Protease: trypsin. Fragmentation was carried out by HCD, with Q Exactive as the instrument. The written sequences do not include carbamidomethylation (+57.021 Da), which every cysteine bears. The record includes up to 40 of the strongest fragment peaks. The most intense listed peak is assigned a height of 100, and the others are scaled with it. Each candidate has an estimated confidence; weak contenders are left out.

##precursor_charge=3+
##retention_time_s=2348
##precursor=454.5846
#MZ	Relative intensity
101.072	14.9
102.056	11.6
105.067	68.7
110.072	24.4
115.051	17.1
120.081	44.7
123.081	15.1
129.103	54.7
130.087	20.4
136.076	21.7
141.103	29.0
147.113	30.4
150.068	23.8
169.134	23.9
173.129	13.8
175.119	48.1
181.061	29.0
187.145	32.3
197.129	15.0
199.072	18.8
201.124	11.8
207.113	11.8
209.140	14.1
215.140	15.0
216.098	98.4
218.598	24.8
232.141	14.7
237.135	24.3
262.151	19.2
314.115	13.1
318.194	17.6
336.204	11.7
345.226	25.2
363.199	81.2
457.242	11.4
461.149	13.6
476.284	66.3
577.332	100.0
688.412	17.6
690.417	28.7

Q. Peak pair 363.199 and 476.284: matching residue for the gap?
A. A residue mass of 113.084, that of leucine or isoleucine (L/I), matches the observed gap of 113.085.

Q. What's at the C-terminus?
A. The residue is arginine (R).

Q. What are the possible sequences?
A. SQVDK[+114.0429]LTLTSR
Confidence: 0.99

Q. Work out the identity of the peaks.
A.
Q immonium	101.072
y1	175.119
b2-NH3	199.072
b2	216.098
y2	262.151
y3	363.199
int. VDK[+114.0429]	457.242
y4	476.284
y5	577.332
y6	690.417